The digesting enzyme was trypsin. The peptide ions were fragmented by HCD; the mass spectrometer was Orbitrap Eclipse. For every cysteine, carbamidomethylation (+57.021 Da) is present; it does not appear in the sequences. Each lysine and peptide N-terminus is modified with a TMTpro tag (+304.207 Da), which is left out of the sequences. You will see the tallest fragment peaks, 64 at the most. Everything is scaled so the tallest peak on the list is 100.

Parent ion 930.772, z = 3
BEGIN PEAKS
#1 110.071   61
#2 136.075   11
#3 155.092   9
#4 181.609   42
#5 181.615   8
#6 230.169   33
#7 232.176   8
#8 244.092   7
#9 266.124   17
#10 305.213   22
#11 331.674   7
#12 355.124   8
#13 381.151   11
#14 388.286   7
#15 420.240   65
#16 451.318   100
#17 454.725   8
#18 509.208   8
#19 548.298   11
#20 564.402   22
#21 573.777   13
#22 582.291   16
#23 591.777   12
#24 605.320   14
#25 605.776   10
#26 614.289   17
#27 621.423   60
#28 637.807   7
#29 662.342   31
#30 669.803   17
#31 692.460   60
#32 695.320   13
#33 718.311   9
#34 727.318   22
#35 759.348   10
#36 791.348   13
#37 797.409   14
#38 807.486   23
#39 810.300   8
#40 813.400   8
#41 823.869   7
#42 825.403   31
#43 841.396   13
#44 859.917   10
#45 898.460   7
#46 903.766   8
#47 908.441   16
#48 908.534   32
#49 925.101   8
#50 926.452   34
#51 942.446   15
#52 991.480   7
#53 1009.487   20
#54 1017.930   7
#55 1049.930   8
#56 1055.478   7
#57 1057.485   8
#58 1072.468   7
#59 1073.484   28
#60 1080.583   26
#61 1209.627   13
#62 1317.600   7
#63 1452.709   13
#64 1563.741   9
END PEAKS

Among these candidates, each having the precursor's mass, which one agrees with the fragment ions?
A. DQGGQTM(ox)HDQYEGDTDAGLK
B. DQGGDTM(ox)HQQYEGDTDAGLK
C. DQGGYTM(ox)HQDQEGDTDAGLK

C - DQGGYTM(ox)HQDQEGDTDAGLK.

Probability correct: 0.99
Matched peaks: 451.318 -> y1 | 564.402 -> y2 | 621.423 -> y3 | 692.460 -> y4 | 807.486 -> y5 | 908.534 -> y6 | 1080.583 -> y8 | 1209.627 -> y9 | 1452.709 -> y11 | 420.240 -> b1 | 548.298 -> b2 | 605.320 -> b3 | 662.342 -> b4 | 825.403 -> b5 | 926.452 -> b6 | 1073.484 -> b7 | 605.776 -> b8++ | 669.803 -> b9++ | 727.318 -> b10++ | 791.348 -> b11++ | 1049.930 -> b16++ | 1563.741 -> y12-NH3 | 908.441 -> b6-H2O | 1009.487 -> b7-CH4SO | 1055.478 -> b7-H2O | 718.311 -> b10-H2O++ | 797.409 -> a5 | 898.460 -> a6 | 925.101 -> precursor-NH3+++ | 244.092 -> internal QD | 266.124 -> internal HQ | 381.151 -> internal HQD | 509.208 -> internal HQDQ | 110.071 -> H immonium | 136.075 -> Y immonium | 305.213 -> whole tag